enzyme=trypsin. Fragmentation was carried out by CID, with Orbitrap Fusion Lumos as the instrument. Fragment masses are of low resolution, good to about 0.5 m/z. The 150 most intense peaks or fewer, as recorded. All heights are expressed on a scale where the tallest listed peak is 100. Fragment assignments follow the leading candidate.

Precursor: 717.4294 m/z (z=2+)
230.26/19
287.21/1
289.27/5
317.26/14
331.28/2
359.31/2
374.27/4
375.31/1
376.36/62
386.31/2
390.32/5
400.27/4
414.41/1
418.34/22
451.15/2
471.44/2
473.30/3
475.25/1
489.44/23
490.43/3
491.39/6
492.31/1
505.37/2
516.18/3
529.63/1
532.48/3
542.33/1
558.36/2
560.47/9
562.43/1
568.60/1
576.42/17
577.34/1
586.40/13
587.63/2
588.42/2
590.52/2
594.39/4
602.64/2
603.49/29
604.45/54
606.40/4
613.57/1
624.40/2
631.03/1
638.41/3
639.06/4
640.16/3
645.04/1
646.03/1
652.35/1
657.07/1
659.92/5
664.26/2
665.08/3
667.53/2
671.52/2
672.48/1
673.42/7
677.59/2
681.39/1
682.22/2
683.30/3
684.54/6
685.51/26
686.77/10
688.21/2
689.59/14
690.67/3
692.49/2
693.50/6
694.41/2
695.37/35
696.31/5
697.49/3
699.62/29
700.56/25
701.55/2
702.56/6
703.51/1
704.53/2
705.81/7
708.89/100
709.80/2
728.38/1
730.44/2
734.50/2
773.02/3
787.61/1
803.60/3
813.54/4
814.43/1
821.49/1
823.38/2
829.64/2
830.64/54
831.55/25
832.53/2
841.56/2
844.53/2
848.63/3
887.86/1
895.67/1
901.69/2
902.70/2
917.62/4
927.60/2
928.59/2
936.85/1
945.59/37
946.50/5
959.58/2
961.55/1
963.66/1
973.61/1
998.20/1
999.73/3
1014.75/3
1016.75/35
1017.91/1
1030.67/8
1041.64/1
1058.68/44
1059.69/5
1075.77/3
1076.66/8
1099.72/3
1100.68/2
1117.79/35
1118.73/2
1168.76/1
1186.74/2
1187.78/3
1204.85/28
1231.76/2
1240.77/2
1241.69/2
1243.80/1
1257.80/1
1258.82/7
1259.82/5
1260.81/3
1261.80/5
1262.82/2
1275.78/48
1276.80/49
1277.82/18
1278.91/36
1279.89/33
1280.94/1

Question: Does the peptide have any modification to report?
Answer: Yes. Modification list: a TMT 6/10/11-plex tag on the N-terminus and a TMT 6/10/11-plex tag on K8.

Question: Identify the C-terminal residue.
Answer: Lysine, i.e. K.

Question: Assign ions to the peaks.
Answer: 708.89 -> precursor-18(2+), 376.36 -> y1, 830.64 -> y5, 604.45 -> b3, 1058.68 -> b7, 945.59 -> b6, 1016.75 -> y6, 1117.79 -> y7, 603.49 -> y3, 699.62 -> b4-18 or y4-18, 831.55 -> b5, 489.44 -> y2, 418.34 -> b2, 576.42 -> a3, 689.59 -> a4, 317.26 -> b1, 586.40 -> b3-18, 1030.67 -> a7, 390.32 -> a2, 289.27 -> a1, 946.50 -> b6 iso1, 1059.69 -> b7 iso1, 400.27 -> b2-18, 917.62 -> a6, 999.73 -> y6-17, 490.43 -> y2 iso1, 1099.72 -> y7-18, 832.53 -> b5 iso1, 471.44 -> y2-18, 1118.73 -> y7 iso1, 1017.91 -> y6 iso1

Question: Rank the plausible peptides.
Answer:
1. [TMT6plex]-STWLNNIK[TMT6plex] (confidence 99%)

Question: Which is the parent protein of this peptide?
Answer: Nucleolar pre-ribosomal-associated protein 1 (URB1, O60287), residues 388 to 395.